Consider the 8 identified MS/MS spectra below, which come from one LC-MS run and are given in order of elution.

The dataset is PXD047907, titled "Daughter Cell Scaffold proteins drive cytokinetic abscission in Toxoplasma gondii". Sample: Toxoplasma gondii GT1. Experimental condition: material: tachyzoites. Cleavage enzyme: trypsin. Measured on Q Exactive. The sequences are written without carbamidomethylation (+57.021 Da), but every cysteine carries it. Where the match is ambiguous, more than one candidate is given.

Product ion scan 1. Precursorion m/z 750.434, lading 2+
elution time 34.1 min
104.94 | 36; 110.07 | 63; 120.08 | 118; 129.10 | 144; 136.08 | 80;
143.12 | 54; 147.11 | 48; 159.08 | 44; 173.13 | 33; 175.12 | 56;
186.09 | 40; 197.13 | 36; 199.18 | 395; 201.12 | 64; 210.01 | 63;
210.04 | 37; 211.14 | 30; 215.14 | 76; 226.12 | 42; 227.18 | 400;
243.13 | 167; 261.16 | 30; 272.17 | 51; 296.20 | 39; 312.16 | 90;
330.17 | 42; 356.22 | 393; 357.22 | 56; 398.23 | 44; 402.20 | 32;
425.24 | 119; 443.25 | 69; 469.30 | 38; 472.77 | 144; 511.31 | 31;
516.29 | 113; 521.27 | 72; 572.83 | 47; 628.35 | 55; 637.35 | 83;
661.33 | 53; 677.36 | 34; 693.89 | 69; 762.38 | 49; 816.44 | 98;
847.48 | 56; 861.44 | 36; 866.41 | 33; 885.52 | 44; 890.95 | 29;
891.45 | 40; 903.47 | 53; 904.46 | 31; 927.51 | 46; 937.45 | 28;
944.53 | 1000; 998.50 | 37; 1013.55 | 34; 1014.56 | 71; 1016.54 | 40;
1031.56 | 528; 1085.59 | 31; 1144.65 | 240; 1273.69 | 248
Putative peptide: ILELSPGLRPYGGK (confidence 99%)
Assignments:
mz,ion
129.10,y1-H2O
136.08,imm. Y
147.11,y1
173.13,internal-LS-CO
199.18,a2
201.12,internal-LS
215.14,internal-LE-CO
227.18,b2
243.13,internal-LE
261.16,y3
312.16,internal-ELS-H2O
330.17,internal-ELS
356.22,b3
443.25,internal-LELS
469.30,b4
472.77,y9++
516.29,y10++
521.27,y5
572.83,y11++
628.35,y12-H2O++
637.35,y12++
693.89,y13++
847.48,y8
927.51,y9-NH3
944.53,y9
1013.55,y10-H2O
1031.56,y10
1144.65,y11
1273.69,y12

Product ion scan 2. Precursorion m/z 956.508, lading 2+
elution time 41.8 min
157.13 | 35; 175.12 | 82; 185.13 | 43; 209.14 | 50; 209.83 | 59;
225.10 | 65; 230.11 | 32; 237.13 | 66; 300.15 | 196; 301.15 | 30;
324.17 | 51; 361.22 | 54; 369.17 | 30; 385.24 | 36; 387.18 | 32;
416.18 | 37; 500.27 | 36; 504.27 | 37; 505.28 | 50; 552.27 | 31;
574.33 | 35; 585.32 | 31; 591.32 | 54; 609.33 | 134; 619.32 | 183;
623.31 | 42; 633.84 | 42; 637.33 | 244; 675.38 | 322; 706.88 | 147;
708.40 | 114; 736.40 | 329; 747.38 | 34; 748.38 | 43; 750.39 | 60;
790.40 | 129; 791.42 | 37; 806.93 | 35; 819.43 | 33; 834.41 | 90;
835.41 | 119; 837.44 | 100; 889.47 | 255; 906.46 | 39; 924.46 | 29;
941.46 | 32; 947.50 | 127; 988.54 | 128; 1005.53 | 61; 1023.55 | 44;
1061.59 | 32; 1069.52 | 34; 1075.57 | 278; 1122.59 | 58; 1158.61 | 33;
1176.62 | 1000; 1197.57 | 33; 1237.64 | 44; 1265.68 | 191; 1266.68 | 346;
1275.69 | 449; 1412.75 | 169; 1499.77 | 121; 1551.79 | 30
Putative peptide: ALDLSHVTSVVDTNVSVR (confidence 99%)
Assignments:
mz,ion
157.13,a2
175.12,y1
185.13,b2
209.14,internal-HV-CO
225.10,internal-SH
237.13,internal-HV
300.15,b3
324.17,internal-SHV
361.22,y3
500.27,b5
574.33,y5
609.33,a6
619.32,b12++
637.33,b6
675.38,y6
706.88,y13++
708.40,a7
736.40,b7
750.39,y14++
790.40,y7
806.93,y15++
819.43,b8-H2O
837.44,b8
889.47,y8
906.46,b9-H2O
924.46,b9
947.50,parent-H2O++
988.54,y9
1005.53,b10-H2O
1023.55,b10
1075.57,y10
1158.61,y11-H2O
1176.62,y11
1237.64,b12
1275.69,y12
1412.75,y13
1499.77,y14
1551.79,b15

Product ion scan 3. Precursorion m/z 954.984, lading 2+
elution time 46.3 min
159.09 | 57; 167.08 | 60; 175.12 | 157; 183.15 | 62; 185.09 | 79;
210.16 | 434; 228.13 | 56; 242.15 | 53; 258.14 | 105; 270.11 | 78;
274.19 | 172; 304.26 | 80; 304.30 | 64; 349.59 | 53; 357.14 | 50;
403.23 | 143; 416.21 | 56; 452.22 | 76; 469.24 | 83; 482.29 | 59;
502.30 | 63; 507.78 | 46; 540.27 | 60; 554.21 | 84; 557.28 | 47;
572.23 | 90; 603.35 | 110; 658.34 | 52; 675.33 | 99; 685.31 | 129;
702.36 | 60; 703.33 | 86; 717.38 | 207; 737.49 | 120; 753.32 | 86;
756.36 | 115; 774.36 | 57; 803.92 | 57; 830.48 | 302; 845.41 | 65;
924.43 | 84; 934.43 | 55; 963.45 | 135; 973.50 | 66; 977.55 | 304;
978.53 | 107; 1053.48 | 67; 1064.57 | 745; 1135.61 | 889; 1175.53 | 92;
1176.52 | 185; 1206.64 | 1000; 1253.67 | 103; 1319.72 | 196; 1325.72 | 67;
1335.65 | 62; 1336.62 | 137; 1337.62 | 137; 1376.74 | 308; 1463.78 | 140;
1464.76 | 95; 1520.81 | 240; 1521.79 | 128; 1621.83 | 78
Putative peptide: ASETGSGLAASFLNTVEVR (confidence 99%)
Assignments:
mz,ion
175.12,y1
228.13,internal-LN
242.15,internal-GLA
258.14,internal-SGL
270.11,b3-H2O
274.19,y2
403.23,y3
502.30,y4
572.23,b7-H2O
603.35,y5
675.33,a8
685.31,b8-H2O
703.33,b8
717.38,y6
756.36,b9-H2O
774.36,b9
830.48,y7
845.41,b10
977.55,y8
1064.57,y9
1135.61,y10
1206.64,y11
1319.72,y12
1376.74,y13
1463.78,y14
1520.81,y15
1621.83,y16

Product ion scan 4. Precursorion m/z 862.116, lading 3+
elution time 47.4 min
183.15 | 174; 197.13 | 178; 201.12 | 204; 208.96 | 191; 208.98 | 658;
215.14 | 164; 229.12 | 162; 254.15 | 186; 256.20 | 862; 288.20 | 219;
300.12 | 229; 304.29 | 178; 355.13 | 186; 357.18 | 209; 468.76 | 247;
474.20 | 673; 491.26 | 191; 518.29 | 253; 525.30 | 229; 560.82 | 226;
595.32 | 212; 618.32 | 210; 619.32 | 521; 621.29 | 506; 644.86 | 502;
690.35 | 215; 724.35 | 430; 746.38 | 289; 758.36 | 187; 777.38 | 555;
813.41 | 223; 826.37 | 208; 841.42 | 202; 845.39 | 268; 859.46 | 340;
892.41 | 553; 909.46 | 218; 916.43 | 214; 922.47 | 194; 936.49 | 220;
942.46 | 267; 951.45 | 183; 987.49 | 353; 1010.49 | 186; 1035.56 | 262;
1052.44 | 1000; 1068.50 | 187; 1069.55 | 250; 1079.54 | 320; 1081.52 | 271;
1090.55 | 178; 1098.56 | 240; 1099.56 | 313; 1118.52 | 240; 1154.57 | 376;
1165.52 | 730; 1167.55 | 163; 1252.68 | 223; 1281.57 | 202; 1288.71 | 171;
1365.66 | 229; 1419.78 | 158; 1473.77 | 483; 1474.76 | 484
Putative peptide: VPAVRPCAALLASLICDSAGASTAGR (confidence 90%)
Assignments:
mz,ion
197.13,b2
491.26,y5
518.29,b10++
619.32,y7
644.86,b13-H2O++
690.35,y8
777.38,y9
892.41,y10
1035.56,b10
1052.44,y11
1165.52,y12
1288.71,b13-H2O
1365.66,y14

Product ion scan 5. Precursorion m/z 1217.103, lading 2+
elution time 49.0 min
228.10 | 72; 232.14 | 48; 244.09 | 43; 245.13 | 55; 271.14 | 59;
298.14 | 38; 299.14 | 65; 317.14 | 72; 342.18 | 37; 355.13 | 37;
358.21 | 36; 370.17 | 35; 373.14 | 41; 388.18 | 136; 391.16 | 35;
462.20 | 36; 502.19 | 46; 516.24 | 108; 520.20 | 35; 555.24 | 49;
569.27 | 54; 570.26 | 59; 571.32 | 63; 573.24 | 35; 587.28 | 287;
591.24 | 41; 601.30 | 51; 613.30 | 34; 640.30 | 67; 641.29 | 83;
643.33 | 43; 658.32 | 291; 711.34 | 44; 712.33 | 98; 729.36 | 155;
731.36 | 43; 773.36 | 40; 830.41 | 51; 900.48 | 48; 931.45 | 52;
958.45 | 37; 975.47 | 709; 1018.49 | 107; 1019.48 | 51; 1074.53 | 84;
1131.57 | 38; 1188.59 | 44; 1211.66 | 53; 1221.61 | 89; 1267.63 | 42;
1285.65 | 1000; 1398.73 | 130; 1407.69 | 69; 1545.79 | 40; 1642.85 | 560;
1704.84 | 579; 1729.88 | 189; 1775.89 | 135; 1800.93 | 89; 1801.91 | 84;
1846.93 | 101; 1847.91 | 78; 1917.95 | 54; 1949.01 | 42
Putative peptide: IEDGAFASPFLPGLSTTAGPSGQGR (confidence 99%)
Assignments:
mz,ion
232.14,y2
244.09,internal-DGA
245.13,internal-PF
299.14,internal-GPSG
358.21,internal-PFL
370.17,internal-PSGQ
373.14,internal-EDGA
391.16,internal-DGAF
601.30,y6
641.29,y7-NH3
643.33,y14++
658.32,y7
711.34,y8-H2O
712.33,y8-NH3
729.36,y8
830.41,y9
931.45,y10
1018.49,y11
1131.57,y12
1188.59,y13
1267.63,y14-H2O
1285.65,y14
1398.73,y15
1545.79,y16
1642.85,y17
1704.84,b17
1729.88,y18
1775.89,b18
1800.93,y19

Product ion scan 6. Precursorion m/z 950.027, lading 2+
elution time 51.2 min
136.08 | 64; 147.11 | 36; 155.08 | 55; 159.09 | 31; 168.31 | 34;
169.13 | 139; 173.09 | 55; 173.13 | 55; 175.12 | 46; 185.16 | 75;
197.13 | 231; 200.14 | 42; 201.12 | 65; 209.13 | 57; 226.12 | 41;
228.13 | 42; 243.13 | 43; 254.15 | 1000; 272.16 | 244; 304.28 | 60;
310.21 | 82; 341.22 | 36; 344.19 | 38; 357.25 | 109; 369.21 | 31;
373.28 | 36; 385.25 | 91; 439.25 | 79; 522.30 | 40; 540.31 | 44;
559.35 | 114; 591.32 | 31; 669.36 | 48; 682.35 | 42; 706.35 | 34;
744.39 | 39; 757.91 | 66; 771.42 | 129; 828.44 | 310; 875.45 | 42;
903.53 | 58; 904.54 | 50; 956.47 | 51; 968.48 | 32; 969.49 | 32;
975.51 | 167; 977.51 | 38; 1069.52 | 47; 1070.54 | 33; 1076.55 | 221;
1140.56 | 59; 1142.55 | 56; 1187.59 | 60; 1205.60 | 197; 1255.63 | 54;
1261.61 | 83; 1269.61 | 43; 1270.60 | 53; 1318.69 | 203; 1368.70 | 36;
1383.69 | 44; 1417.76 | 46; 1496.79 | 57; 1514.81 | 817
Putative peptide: ATVIPVIETFGPDGELLK (confidence 99%)
Assignments:
mz,ion
147.11,y1
155.08,b2-H2O
169.13,internal-PV-CO
173.09,b2
173.13,internal-TV-CO
197.13,internal-PV
201.12,internal-TV
243.13,internal-IE
254.15,b3-H2O
272.16,b3
310.21,internal-VIP
357.25,a4
373.28,y3
385.25,b4
439.25,internal-PVIE
540.31,internal-PVIET
559.35,y5
757.91,y14++
771.42,y7
828.44,y8
975.51,y9
1076.55,y10
1187.59,y11-H2O
1205.60,y11
1318.69,y12
1417.76,y13
1496.79,y14-H2O
1514.81,y14

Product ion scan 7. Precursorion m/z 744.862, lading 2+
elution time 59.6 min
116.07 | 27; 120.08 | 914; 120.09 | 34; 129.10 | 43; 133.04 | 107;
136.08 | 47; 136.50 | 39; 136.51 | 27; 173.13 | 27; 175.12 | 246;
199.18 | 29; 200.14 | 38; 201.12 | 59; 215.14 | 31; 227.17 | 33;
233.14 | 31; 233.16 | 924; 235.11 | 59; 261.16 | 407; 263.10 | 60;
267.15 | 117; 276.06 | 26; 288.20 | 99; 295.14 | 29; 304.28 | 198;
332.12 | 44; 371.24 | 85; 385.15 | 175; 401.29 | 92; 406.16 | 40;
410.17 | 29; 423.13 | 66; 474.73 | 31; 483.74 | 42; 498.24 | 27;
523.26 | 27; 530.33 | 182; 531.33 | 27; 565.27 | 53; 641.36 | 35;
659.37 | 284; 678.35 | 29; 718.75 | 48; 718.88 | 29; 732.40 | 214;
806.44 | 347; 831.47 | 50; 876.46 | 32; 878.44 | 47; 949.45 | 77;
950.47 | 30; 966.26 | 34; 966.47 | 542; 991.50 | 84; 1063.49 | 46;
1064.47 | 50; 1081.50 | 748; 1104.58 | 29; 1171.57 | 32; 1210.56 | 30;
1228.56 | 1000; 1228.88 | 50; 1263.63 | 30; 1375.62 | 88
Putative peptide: LFFDCFEELLR (confidence 99%)
Assignments:
mz,ion
120.08,imm. F
133.04,imm. C(cam)
175.12,y1
199.18,internal-LL-CO
227.17,internal-LL
233.16,a2
235.11,internal-FD-CO
261.16,b2
263.10,internal-FD
267.15,internal-FF-CO
276.06,internal-DC
288.20,y2
295.14,internal-FF
401.29,y3
406.16,internal-FEE
410.17,internal-FFD
423.13,internal-FDC
474.73,y7-H2O++
483.74,y7++
523.26,b4
530.33,y4
641.36,y5-H2O
659.37,y5
806.44,y6
949.45,y7-NH3
966.47,y7
1063.49,y8-H2O
1064.47,y8-NH3
1081.50,y8
1210.56,y9-H2O
1228.56,y9
1375.62,y10

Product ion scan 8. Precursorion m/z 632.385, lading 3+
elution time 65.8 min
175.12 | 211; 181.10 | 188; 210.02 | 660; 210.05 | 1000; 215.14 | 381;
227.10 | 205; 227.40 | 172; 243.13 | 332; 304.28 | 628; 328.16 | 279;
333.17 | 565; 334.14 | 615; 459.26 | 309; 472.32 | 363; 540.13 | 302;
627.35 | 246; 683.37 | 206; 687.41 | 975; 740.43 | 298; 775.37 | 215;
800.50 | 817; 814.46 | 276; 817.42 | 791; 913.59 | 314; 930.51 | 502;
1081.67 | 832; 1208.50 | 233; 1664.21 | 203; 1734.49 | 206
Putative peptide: EILPTFLPAIISQLALR (confidence 90%)
Assignments:
mz,ion
175.12,y1
215.14,a2
243.13,b2
459.26,internal-LPTF
472.32,y4
627.35,internal-PTFLPA
683.37,b6-H2O
687.41,y6
800.50,y7
814.46,b7
913.59,y8
1081.67,y10